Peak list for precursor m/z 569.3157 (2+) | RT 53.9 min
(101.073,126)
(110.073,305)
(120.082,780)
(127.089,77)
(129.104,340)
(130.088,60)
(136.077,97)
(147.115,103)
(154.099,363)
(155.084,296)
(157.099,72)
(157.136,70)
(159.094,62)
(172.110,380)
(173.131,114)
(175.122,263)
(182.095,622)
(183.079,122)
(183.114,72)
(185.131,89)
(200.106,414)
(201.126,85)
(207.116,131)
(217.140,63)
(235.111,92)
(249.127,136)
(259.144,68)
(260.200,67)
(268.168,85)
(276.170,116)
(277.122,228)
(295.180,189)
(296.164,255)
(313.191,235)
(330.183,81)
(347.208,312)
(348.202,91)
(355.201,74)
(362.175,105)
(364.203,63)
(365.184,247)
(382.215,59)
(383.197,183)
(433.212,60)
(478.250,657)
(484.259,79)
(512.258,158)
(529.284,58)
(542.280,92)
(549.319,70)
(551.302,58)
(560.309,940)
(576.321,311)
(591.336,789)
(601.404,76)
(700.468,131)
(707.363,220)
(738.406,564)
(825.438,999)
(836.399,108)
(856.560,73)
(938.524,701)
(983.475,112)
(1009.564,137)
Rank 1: QALSFLMATR [0.99]
PTMs: none
Elemental formula: C50H84N14O14S
Calculated mass: 1136.6012 Da
Bonds covered: 9 of 9
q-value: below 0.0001
Matched peaks:
175.122 → y(1)
276.170 → y(2)
347.208 → y(3)
478.250 → y(4)
591.336 → y(5)
738.406 → y(6)
825.438 → y(7)
938.524 → y(8)
1009.564 → y(9)
200.106 → b(2)
313.191 → b(3)
259.144 → y(2)-NH3
330.183 → y(3)-NH3
182.095 → b(2)-H2O
183.079 → b(2)-NH3
295.180 → b(3)-H2O
296.164 → b(3)-NH3
382.215 → b(4)-H2O
383.197 → b(4)-NH3
529.284 → b(5)-H2O
101.073 → a(1)
172.110 → a(2)
560.309 → precursor-H2O²⁺
157.136 → int(AL-CO)
173.131 → int(LS-CO)
183.114 → int(LS-H2O)
185.131 → int(AL)
201.126 → int(LS)
207.116 → int(SF-CO)
235.111 → int(SF)
120.082 → Imm-F

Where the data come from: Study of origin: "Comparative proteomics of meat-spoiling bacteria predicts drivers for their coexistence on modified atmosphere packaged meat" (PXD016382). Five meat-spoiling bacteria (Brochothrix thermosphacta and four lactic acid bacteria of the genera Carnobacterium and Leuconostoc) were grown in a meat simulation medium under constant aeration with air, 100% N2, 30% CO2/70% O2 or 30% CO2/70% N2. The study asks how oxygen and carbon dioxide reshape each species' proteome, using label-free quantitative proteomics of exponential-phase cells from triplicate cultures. Recorded for this sample: material: bacterial cells; medium: meat simulation medium; time: exponential growth phase. Digestion enzyme: trypsin. Acquisition details: instrument Q Exactive HF-X, fragmentation HCD.